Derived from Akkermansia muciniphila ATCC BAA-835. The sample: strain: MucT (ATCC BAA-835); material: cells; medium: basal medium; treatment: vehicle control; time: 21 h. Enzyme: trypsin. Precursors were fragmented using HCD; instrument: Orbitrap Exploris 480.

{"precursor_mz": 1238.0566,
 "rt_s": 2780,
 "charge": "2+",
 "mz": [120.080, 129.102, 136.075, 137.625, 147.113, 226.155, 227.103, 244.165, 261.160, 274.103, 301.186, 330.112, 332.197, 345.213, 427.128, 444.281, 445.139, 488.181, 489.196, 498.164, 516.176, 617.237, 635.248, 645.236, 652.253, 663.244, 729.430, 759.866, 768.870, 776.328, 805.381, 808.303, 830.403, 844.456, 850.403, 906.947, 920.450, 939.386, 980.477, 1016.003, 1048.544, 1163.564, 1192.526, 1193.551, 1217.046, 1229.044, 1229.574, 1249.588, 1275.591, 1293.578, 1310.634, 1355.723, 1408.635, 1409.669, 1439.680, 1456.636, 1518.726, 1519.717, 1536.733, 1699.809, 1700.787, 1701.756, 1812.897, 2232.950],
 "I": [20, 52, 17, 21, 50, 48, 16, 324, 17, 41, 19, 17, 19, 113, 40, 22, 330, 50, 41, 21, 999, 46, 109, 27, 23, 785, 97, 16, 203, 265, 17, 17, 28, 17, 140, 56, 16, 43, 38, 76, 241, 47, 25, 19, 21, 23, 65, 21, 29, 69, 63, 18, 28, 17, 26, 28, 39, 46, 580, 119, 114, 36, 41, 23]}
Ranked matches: {"[Gln->pyro-Glu]-QMSDAFLYPEFDGFDREVTPK": "good"}
Chemical formula: C113H159N25O36S
Theoretical neutral mass: 2474.1100 Da
Matched intensity: 88%
Protein match: 2,3-bisphosphoglycerate-independent phosphoglycerate mutase (gpmI, B2UMU5)
Residues: 269-289
Protein's organism: Akkermansia muciniphila
Assigned peaks: y1 (147.11), y2 (244.17), y3 (345.21), y4 (444.28), y6 (729.43), y7 (844.46), y9 (1048.54), y10 (1163.56), y11 (1310.63), y12 (1439.68), y13 (1536.73), y13++ (768.87), y14 (1699.81), y14++ (850.40), y15 (1812.90), y15++ (906.95), y16++ (980.48), y17++ (1016.00), b3 (330.11), b4 (445.14), b5 (516.18), b6 (663.24), b7 (776.33), b8 (939.39), y1-H2O (129.10), y2-H2O (226.16), y13-H2O (1518.73), y13-NH3 (1519.72), y13-H2O++ (759.87), b4-H2O (427.13), b5-H2O (498.16), b6-H2O (645.24), a5 (488.18), a6 (635.25), int. PE (227.10), int. FL (261.16), int. SDA (274.10), int. AFL (332.20), int. PEFD (489.20), imm F (120.08), imm Y (136.08)